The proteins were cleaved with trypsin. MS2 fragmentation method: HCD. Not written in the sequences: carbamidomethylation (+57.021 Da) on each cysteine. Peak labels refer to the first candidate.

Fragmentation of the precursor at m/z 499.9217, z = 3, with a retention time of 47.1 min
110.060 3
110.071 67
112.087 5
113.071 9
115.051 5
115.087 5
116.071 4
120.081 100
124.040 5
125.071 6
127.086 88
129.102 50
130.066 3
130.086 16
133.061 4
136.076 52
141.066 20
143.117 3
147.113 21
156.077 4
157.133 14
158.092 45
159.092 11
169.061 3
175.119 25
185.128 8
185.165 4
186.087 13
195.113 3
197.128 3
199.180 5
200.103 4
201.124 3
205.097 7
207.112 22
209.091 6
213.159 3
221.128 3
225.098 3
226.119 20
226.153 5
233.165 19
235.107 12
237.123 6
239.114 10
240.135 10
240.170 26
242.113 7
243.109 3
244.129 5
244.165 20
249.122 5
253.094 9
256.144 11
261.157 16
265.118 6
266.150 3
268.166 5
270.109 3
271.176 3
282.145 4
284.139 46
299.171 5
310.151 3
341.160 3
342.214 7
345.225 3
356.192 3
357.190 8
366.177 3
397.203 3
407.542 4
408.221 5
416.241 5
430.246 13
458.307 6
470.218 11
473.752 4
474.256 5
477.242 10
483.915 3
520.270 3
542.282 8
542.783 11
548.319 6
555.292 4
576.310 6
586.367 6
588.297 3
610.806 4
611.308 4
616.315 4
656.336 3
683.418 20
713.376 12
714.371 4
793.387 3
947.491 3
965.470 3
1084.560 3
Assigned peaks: 147.11: y1, 261.16: y2, 408.22: y3, 555.29: y4, 656.34: y5, 793.39: y6, 397.20: y6(2+), 965.47: y8, 186.09: b2, 299.17: b3, 129.10: y1-18, 130.09: y1-17, 244.13: y2-17, 947.49: y8-18, 169.06: b2-17, 282.15: b3-17, 158.09: a2, 271.18: a3, 310.15: internal-ATH, 110.07: imm H, 120.08: imm F, 136.08: imm Y
Sequence: NALAYATHTFFNK
How sure: 0.99
Theoretical neutral mass: 1496.7412 Da
Error: +1.4 ppm
Explained intensity: 38%
Cleavages seen: 9 of 12
Measured neutral mass: 1496.743 Da
Order not shown by the fragments: N1-A2, A4-Y5, A6-T7